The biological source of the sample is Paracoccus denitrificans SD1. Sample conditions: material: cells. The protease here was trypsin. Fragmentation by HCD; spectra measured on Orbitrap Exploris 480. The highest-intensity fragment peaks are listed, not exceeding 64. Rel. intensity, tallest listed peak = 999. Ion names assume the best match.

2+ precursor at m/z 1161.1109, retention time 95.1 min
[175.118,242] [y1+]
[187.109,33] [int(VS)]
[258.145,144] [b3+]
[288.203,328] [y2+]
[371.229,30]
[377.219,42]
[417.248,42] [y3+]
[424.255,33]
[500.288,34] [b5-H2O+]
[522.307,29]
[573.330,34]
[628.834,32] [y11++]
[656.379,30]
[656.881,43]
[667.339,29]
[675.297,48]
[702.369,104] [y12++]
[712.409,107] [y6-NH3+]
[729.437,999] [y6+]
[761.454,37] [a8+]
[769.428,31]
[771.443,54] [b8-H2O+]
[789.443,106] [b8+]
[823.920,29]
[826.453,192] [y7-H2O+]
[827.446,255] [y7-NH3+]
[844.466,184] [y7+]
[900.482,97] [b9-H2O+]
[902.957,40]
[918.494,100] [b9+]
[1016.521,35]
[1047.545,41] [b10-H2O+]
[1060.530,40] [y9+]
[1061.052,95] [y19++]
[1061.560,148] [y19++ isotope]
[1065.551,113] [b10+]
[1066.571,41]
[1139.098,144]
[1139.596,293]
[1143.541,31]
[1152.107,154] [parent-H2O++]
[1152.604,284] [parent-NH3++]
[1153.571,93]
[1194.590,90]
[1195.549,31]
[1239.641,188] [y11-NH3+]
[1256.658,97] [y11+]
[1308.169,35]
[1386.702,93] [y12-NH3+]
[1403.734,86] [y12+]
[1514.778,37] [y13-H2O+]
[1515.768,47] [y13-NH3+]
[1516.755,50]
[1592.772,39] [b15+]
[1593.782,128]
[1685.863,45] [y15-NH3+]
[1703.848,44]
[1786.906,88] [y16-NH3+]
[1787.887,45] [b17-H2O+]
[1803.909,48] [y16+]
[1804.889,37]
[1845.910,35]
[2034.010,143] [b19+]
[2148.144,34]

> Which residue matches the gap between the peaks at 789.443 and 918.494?
Subtraction gives 129.051, which matches the residue mass of glutamate (E) (129.043).

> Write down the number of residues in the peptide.
Number of residues: 21.

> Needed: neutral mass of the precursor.
Computed: 2320.207 Da. Method: (m/z − 1.00728) × 2.

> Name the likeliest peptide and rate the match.
- TVGFLTGIEFPVSEN[+0.9840]GRVELR (very strong)

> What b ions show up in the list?
b3, b8, b9, b10, b15 and b19.